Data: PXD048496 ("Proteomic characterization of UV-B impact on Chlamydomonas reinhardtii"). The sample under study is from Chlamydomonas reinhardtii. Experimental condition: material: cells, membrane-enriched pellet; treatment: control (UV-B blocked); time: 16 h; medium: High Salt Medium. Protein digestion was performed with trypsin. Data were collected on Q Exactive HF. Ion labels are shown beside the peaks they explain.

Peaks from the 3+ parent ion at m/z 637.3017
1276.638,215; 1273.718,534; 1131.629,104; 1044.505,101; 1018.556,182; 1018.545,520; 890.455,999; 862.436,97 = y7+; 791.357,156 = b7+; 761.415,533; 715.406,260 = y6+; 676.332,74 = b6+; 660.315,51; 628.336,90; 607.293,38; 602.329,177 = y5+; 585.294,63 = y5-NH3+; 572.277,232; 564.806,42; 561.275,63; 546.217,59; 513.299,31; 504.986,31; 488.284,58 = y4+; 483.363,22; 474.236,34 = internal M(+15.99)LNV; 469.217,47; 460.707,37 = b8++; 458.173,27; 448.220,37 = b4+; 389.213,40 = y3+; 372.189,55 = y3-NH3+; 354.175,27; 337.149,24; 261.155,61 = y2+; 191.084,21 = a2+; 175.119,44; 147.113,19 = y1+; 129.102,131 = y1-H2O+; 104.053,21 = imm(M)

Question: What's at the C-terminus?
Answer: Lysine (K).

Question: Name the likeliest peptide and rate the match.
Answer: MSTKEVDEQM(+15.99)LNVQNK (0.99)
Likely also present: AAIKEGSELTVR/2 at m/z 637.36, with y1+ 175.119, b5+ 513.299, y7+ 761.415, y8+ 890.455, y9+ 1018.545, y10+ 1131.629